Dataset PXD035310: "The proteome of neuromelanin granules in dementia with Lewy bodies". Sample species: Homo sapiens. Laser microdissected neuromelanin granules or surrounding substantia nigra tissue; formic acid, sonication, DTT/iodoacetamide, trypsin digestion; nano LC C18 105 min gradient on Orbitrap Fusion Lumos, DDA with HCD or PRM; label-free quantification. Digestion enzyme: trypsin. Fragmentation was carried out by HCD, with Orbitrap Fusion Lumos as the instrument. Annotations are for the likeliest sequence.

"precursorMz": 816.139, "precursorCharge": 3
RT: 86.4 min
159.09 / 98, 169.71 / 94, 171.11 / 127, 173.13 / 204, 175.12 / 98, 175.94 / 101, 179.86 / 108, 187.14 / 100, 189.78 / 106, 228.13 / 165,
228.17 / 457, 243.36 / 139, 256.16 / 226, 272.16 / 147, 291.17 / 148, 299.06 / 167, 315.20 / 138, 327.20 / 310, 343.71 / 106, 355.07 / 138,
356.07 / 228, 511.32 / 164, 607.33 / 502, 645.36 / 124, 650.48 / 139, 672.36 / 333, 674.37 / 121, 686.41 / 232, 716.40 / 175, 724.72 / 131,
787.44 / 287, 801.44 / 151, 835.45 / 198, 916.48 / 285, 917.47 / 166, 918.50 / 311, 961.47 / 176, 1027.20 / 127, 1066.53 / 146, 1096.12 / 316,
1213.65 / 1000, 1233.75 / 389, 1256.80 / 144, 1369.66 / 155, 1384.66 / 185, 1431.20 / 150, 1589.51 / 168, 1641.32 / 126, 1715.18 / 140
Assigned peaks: 171.11 int. VA; 175.12 y1; 228.17 a2; 256.16 b2; 272.16 int. LAS; 327.20 b3; 511.32 b5; 607.33 y11++; 645.36 y5; 716.40 y6; 787.44 y7; 916.48 y8; 1096.12 y21++; 1213.65 y11; 1233.75 b12
Matches:
1. (+57.02)-VVALASKPLPTVPSLEAAQQLTR (prob. 35%)
2. something unlisted (prob. 65%)
Precursor neutral mass: 2445.395 Da